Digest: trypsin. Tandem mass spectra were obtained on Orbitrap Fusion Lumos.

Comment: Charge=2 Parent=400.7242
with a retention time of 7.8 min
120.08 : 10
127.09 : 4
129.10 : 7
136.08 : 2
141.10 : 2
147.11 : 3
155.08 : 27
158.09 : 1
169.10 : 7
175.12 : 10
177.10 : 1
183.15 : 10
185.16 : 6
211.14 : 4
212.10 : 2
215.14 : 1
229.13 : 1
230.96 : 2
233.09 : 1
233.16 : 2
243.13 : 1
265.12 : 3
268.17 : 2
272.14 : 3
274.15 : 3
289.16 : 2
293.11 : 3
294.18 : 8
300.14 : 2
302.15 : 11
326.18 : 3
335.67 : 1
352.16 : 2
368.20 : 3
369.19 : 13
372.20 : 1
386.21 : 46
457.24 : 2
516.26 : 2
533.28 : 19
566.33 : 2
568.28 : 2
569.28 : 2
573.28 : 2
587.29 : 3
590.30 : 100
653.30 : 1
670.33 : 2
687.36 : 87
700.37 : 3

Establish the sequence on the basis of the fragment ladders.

The precursor at m/z 400.7242 with charge 2+ has a neutral mass of 799.434 Da.

Take water plus a proton (19.018) as the start and read the y series from the C-terminus:
y1 175.12: +156.10 = R
y2 289.16: +114.04 = N
y3 386.21: +97.05 = P
y4 533.28: +147.07 = F
y5 590.30: +57.02 = G
y6 687.36: +97.06 = P
Remaining mass between the last y ion and MH+: 113.08 = L/I

b series read N-terminus first; origin at a proton (1.007):
b2 211.14: +210.13 = possibly L/I + P
b3 268.17: +57.03 = G

The peptide matched here is LPGFPNR; its mass is calculated as 799.434 Da. Note that the steps do not separate L from I.

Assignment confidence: very strong
Fragment matches:
120.08: imm(F)
127.09: internal-PG-CO
155.08: internal-PG
158.09: y1-NH3
175.12: y1
183.15: a2
211.14: b2
212.10: internal-PN
268.17: b3
272.14: y2-NH3
289.16: y2
302.15: internal-PGF
335.67: y6-NH3++
368.20: y3-H2O
369.19: y3-NH3
386.21: y3
516.26: y4-NH3
533.28: y4
573.28: y5-NH3
590.30: y5
670.33: y6-NH3
687.36: y6